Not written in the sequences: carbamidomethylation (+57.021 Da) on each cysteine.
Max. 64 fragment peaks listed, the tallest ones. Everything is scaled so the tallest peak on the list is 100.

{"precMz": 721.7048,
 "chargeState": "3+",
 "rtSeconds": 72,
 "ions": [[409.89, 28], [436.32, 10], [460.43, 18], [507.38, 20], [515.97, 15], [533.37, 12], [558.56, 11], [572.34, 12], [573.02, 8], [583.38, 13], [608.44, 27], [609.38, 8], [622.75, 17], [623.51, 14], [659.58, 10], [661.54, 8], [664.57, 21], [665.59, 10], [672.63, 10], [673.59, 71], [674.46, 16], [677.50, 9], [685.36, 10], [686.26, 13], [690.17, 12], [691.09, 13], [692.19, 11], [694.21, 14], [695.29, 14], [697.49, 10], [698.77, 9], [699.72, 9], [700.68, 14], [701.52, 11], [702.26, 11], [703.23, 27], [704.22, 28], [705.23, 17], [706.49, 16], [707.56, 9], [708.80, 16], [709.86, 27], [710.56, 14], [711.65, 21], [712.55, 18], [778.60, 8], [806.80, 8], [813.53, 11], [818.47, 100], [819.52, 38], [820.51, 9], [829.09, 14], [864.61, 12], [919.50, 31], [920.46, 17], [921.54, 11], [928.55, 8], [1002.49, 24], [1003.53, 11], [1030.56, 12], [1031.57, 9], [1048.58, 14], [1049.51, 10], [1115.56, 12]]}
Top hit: GLM(diox)AKPDGSIIETPITANFR
Est. probability: 0.80
Interpreted peaks: 818.47 (y7), 673.59 (b13²⁺), 819.52 (y7+i), 919.50 (y8), 608.44 (y5), 709.86 (y13²⁺), 1002.49 (b10), 507.38 (y4), 460.43 (y8²⁺), 920.46 (y8+i), 622.75 (b12²⁺), 829.09 (b16²⁺), 1048.58 (y9), 1115.56 (b11), 1030.56 (y9-H2O), 864.61 (b17²⁺), 533.37 (b5), 1003.53 (b10+i), 558.56 (b11²⁺), 436.32 (y3), 1049.51 (y9+i), 778.60 (b15²⁺), 609.38 (y5+i)

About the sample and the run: Proteins were subjected to digestion with trypsin. Data acquired on LTQ Orbitrap Velos. Low-resolution MS/MS; allow 0.5 m/z on fragment masses.